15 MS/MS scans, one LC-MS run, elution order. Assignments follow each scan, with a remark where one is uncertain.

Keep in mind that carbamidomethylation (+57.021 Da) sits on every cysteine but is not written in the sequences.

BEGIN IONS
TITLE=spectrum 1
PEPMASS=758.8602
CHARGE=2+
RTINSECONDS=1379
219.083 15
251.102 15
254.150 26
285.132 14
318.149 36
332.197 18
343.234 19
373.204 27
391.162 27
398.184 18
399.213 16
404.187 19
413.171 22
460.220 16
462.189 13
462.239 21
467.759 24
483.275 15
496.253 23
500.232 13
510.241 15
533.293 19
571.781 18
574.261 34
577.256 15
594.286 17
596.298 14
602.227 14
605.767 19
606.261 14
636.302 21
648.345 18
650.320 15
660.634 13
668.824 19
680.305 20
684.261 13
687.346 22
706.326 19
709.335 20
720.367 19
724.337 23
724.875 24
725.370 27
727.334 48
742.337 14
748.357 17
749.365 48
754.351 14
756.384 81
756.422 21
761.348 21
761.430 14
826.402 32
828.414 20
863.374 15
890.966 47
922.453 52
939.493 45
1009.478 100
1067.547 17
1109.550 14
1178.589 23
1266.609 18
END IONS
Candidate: SYGTVSGSSSATEVGK
Assignment confidence: fairly confident
Fragment assignments:
mz,ion
251.102,b2
391.162,b4-H2O
533.293,y5
577.256,b6-H2O
596.298,y13-H2O(2+)
922.453,y10
1009.478,y11
1266.609,y14

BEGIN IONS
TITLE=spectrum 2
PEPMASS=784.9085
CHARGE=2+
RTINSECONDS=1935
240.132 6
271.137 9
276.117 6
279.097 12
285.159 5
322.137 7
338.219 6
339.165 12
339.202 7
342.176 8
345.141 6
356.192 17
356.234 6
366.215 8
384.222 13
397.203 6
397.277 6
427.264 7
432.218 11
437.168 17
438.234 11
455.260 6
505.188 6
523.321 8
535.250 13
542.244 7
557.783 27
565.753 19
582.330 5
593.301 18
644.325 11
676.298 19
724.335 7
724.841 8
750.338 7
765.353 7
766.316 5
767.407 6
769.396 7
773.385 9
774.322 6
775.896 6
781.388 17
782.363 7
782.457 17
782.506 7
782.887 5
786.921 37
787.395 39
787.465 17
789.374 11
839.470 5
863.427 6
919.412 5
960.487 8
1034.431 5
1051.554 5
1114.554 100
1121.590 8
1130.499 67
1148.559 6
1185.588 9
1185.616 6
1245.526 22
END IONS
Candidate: VNGIAPGPIGGTPGM(+15.99)SK
Assignment confidence: fairly confident
Fragment assignments:
mz,ion
271.137,b3
339.202,internal GIAP
356.192,internal NGIA
366.215,b4-H2O
384.222,b4
427.264,a5
432.218,y9(2+)
438.234,b5-NH3
455.260,b5
535.250,y5
557.783,y12(2+)
593.301,y13(2+)
676.298,y7-NH3
750.338,y8
775.896,prec-H2O(2+)
863.427,y9
960.487,y10
1114.554,y12
1121.590,y13-CH4SO
1185.588,y13

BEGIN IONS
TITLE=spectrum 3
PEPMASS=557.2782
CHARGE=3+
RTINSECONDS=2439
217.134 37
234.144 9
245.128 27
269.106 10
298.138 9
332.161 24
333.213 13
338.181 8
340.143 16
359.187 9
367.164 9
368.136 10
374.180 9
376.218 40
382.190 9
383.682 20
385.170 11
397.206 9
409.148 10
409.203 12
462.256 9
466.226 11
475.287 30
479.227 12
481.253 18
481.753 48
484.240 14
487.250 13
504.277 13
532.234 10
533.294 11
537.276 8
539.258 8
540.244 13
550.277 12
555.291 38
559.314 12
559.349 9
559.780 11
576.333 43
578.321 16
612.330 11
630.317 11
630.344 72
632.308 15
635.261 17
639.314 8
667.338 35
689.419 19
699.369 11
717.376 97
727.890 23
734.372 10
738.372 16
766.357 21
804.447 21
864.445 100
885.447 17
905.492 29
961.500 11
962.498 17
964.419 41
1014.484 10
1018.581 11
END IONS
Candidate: QGNSGIVEFAYQQTK
Assignment confidence: fairly confident
Fragment assignments:
mz,ion
376.218,y3
487.250,y4-NH3
504.277,y4
539.258,b6-H2O
540.244,b6-NH3
639.314,b7-NH3
667.338,y5
738.372,y6
885.447,y7
1014.484,y8
Likely co-fragmented peptide: ESPAMHITDLTVSAAK (3+), giving b4 385.170, y5 475.287, y6 576.333, y7 689.419, b7 766.357, y8 804.447, y9 905.492, y10 1018.581

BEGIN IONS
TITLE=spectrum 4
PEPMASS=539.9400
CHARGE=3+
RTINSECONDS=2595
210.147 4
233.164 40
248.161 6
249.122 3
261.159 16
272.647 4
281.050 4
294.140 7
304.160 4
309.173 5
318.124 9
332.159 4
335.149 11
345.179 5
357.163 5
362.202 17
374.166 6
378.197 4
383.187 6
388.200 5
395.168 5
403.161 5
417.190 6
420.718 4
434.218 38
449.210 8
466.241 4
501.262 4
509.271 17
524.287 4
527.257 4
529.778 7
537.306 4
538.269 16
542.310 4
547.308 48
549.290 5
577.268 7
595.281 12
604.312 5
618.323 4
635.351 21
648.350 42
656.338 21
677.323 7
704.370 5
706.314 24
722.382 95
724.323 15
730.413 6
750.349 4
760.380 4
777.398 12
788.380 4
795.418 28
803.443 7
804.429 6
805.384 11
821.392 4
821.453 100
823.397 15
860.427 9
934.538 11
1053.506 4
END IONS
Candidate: ESIHQEVFTLVCR
Assignment confidence: confident
Fragment assignments:
mz,ion
318.124,y2-NH3
335.149,y2
395.168,internal HQE
417.190,y3-NH3
434.218,y3
449.210,b4-H2O
466.241,internal SIHQ
527.257,b9-H2O(2+)
547.308,y4
577.268,b5-H2O
595.281,b5
648.350,y5
706.314,b6-H2O
724.323,b6
777.398,y6-H2O
795.418,y6
805.384,b7-H2O
823.397,b7
1053.506,b9-H2O

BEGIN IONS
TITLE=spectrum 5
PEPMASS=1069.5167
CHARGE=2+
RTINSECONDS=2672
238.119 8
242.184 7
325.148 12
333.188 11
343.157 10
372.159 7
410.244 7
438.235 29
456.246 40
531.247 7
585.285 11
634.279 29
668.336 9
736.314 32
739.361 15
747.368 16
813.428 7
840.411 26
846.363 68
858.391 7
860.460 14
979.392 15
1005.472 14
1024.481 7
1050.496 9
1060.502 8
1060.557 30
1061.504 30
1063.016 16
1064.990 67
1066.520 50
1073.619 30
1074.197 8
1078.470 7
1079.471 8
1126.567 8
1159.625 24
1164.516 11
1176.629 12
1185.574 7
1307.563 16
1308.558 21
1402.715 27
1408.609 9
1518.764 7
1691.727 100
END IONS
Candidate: KYEAEDQDVSLLLSEQDR
Assignment confidence: fairly confident
Fragment assignments:
mz,ion
634.279,y5
736.314,b6
747.368,y6
846.363,b7-H2O
860.460,y7
979.392,b8
1005.472,y17(2+)
1060.502,prec-H2O(2+)
1060.557,y9
1078.470,b9
1079.471,b9 M+1
1159.625,y10
1402.715,y12

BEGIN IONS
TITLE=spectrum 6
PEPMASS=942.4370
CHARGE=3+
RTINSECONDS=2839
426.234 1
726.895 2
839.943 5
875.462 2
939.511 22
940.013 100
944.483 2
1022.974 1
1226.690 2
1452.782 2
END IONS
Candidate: ASYSTSIAPNEEDDANLDTTGSLVAQR
Assignment confidence: tentative
Fragment assignments:
mz,ion
1022.974,y19(2+)

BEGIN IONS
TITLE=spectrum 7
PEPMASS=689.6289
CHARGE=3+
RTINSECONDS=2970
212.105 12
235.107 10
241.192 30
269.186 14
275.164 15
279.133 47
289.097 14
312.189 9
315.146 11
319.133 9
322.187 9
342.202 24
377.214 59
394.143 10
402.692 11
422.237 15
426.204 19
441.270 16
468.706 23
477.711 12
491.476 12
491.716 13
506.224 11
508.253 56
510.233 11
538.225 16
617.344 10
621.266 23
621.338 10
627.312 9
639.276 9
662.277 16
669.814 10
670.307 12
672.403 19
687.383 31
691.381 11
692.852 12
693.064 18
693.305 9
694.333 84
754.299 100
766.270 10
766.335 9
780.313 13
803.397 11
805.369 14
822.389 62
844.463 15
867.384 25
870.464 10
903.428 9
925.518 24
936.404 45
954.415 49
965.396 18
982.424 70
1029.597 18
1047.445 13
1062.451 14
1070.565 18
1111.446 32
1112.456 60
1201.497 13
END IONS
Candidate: HDGEVTDLSMCQWMTTR
Assignment confidence: confident
Fragment assignments:
mz,ion
289.097,internal CQ
315.146,internal QW
377.214,y3
402.692,y6-H2O(2+)
468.706,b9-H2O(2+)
477.711,b9(2+)
491.716,y7(2+)
508.253,y4
510.233,a5
538.225,b5
621.266,b6-H2O
639.276,b6
694.333,y5
754.299,b7
780.313,b13(2+)
805.369,y6-NH3
822.389,y6
867.384,b8
936.404,b9-H2O
954.415,b9
982.424,y7

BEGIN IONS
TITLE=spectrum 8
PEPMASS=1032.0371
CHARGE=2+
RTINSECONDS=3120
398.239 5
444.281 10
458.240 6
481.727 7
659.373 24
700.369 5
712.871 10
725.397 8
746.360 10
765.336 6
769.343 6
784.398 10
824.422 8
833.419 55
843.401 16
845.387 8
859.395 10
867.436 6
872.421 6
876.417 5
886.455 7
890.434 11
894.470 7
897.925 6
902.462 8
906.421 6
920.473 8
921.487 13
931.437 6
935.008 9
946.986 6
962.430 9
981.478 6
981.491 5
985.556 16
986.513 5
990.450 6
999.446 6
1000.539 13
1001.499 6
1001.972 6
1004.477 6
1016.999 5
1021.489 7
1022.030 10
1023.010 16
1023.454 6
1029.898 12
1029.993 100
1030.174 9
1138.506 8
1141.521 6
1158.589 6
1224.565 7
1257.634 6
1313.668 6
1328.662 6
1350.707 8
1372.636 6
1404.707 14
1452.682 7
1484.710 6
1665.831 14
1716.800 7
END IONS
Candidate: AVLNPM(+15.99)AAM(+15.99)FGGIVGQEVVK
Assignment confidence: fairly confident
Fragment assignments:
mz,ion
398.239,b4
659.373,y6
784.398,b8
824.422,y16-H2O(2+)
833.419,y16(2+)
867.436,b9-CH4SO
890.434,y17(2+)
931.437,b9
946.986,y18(2+)
985.556,y10
1350.707,y13
1404.707,b14
1665.831,y16

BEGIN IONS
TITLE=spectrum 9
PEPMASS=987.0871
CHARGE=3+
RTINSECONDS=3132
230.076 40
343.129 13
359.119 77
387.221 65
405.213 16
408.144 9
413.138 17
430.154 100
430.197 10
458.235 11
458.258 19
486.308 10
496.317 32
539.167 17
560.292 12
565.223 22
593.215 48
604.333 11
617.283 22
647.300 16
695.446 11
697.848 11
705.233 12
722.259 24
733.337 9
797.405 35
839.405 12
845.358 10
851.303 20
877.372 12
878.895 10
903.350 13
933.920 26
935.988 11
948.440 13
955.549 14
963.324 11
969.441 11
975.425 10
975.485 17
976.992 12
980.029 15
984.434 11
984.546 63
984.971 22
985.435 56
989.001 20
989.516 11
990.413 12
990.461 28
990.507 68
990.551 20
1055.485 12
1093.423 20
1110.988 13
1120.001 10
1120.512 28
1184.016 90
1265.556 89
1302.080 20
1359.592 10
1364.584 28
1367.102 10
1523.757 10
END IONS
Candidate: DNEAYEEELLDYEEEDEKVPDSGNK
Assignment confidence: fairly confident
Fragment assignments:
mz,ion
230.076,b2
359.119,b3
405.213,y4
413.138,b4-NH3
430.154,b4
565.223,a5
593.215,b5
617.283,y6
705.233,b6-NH3
722.259,b6
851.303,b7
877.372,y15(2+)
933.920,y16(2+)
963.324,b8-NH3
990.461,y17(2+)
1093.423,b9
1110.988,y19-NH3(2+)
1184.016,y20(2+)
1265.556,y21(2+)

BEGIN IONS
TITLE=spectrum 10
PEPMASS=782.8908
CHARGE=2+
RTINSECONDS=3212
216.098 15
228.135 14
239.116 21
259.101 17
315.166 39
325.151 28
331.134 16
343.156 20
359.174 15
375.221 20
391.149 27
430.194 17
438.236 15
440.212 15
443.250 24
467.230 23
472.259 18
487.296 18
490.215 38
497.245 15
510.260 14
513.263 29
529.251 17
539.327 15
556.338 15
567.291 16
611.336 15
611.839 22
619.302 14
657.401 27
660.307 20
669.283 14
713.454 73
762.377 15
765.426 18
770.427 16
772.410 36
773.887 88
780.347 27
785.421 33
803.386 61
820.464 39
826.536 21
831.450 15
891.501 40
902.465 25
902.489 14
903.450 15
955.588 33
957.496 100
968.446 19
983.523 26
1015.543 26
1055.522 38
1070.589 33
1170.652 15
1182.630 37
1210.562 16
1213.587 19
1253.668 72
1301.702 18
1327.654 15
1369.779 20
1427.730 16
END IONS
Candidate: HTIDDFAATFGITR
Assignment confidence: fairly confident
Fragment assignments:
mz,ion
239.116,b2
467.230,b4
765.426,y7
773.887,prec-H2O(2+)
983.523,y9
1213.587,y11
1427.730,y13

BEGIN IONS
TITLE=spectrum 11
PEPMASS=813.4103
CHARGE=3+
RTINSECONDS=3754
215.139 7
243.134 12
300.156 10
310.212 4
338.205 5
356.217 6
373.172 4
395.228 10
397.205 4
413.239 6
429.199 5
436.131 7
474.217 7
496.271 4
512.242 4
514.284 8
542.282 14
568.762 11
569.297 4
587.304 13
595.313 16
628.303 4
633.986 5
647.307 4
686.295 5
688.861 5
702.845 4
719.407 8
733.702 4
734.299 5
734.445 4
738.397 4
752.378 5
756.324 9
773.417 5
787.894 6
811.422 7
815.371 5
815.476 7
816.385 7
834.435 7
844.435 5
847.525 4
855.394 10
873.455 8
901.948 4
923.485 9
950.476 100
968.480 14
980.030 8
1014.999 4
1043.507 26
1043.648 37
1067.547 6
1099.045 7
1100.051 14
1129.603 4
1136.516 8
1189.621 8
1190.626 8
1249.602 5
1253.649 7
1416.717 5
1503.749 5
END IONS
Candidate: GIPDQHSCGALIPAVDISDVFAR
Assignment confidence: tentative
Fragment assignments:
mz,ion
568.762,b11(2+)
595.313,y11(2+)
1136.516,b11
1189.621,y11
1190.626,y11 M+1
1249.602,b12

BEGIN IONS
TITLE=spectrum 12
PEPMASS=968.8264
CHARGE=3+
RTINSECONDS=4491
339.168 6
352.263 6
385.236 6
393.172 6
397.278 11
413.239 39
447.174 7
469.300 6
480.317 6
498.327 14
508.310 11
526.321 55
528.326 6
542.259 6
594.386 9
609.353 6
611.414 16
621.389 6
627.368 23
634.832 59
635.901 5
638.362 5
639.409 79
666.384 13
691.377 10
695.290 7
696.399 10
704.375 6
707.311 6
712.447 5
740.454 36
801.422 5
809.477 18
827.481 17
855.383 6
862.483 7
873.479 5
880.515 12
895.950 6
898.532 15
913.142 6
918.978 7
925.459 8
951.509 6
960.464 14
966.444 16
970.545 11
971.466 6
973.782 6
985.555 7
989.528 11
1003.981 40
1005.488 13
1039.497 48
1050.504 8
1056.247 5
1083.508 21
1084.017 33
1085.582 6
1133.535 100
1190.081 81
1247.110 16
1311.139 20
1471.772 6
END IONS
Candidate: GLLEILTSASEYDMIPIRPGEEDTVR
Assignment confidence: fairly confident
Fragment assignments:
mz,ion
413.239,b4
469.300,internal LLEI
498.327,a5
508.310,b5-H2O
526.321,b5
611.414,a6
621.389,b6-H2O
634.832,y11(2+)
639.409,b6
691.377,y12(2+)
740.454,b7
809.477,b8-H2O
827.481,b8
880.515,b9-H2O
895.950,y15(2+)
898.532,b9
960.464,y16(2+)
985.555,b10
1003.981,y17(2+)
1039.497,y18(2+)
1133.535,y20(2+)
1190.081,y21(2+)
1311.139,y23(2+)

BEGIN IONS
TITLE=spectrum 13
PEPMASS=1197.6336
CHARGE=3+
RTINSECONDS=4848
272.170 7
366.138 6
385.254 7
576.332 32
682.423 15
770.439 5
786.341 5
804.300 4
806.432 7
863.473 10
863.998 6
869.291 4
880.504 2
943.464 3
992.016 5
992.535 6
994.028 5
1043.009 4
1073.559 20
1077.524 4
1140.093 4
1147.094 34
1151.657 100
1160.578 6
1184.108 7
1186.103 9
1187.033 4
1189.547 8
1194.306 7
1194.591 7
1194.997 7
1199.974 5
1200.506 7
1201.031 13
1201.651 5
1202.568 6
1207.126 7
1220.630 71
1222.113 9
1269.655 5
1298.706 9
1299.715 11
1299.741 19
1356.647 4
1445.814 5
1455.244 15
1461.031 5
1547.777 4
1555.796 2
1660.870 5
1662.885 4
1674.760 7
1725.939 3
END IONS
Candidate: FIEVASVEPDKQVVALADAYFFPPFQPSLLPR
Assignment confidence: fairly confident
Fragment assignments:
mz,ion
272.170,y2
385.254,y3
576.332,y10(2+)
682.423,y6
863.473,b16(2+)
992.016,b19(2+)
1073.559,b20(2+)
1147.094,b21(2+)
1151.657,y10
1220.630,b22(2+)
1298.706,y11
1299.715,y11 M+1
1445.814,y12
1455.244,b26(2+)
1662.885,y14-NH3
1725.939,b16

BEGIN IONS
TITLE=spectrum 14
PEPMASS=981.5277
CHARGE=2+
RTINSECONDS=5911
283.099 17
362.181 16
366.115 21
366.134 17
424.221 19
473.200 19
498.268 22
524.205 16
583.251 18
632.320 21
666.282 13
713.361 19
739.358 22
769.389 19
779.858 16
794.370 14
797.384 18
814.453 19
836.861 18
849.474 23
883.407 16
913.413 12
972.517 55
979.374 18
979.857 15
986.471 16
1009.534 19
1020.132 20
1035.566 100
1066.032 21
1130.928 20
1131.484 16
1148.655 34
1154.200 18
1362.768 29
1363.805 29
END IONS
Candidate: QEGWVTLLWEVLGYLR
Assignment confidence: fairly confident
Fragment assignments:
mz,ion
583.251,b5-NH3
797.384,b7-NH3
849.474,y7
972.517,prec-H2O(2+)
1035.566,y8
1148.655,y9
1362.768,y11

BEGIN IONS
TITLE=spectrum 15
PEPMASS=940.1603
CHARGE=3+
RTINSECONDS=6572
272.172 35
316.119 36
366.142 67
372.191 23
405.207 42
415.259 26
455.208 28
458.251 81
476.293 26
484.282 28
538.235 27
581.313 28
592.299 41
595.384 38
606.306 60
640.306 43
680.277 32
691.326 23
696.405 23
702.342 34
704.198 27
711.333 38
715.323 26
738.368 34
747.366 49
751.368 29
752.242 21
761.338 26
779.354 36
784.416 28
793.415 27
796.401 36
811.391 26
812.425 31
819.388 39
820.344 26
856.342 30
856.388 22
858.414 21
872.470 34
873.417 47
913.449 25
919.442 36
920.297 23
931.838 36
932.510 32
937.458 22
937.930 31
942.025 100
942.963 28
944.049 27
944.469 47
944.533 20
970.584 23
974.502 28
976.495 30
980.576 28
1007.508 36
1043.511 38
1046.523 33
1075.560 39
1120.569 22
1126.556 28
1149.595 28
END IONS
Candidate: DYSSNIVLIDPLASLAAVEEFLWPR
Assignment confidence: fairly confident
Fragment assignments:
mz,ion
272.172,y2
458.251,y3
680.277,b6
761.338,b7-H2O
779.354,b7
976.495,y7
1075.560,y8
1120.569,b10

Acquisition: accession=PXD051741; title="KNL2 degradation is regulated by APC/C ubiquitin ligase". The specimen is from Arabidopsis thaliana. Recorded for this sample: extract: IgG bead affinity purification, in-gel tryptic digest. Proteins were digested with trypsin. Source instrument: maXis.